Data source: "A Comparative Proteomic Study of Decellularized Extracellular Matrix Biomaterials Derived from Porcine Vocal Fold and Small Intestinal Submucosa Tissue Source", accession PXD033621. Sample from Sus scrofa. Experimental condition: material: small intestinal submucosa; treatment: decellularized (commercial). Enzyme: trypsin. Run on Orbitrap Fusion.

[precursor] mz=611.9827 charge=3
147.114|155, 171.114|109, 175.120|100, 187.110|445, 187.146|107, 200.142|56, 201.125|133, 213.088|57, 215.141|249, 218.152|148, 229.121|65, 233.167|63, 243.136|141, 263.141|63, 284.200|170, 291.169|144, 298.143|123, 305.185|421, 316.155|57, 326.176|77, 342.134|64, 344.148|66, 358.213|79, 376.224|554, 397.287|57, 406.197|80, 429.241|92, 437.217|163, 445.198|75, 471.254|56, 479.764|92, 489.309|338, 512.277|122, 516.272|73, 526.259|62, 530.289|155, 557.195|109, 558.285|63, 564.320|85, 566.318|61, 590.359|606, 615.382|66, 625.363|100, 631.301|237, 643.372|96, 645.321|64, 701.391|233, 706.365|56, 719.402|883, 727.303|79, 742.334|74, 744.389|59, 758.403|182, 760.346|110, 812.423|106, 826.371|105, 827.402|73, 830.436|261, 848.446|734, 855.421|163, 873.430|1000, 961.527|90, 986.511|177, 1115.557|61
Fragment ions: y1 +K (147.114); y2 +A (218.152); y3 +S (305.185); y4 +A (376.224); y5 +L (489.309); y6 +T (590.359); y7 +E (719.402); y8 +E (848.446); y9 +L (961.527); b2 +LE (243.136); b3 +K(cm) (429.241); b4 +T (530.289); b5 +I (643.372); b6 +D (758.403); b7 +D (873.430); b7++ (437.217); b8 +L (986.511); b9 +E (1115.557); b9++ (558.285); y2-H2O (200.142); y2-NH3 (201.125); y4-H2O (358.213); y7-H2O (701.391); y8-H2O (830.436); b4-H2O (512.277); b5-H2O (625.363); b7-H2O (855.421); a2 (215.141); a5 (615.382); int(ID) (229.121); int(EK(cm)-H2O) (298.143); int(EK(cm)) (316.155); int(IDD) (344.148); int(TIDD) (445.198); int(K(cm)TID) (516.272)
Sequence: LEK(cm)TIDDLEETLASAK
ID confidence: fair
Precursor neutral mass: 1832.926 Da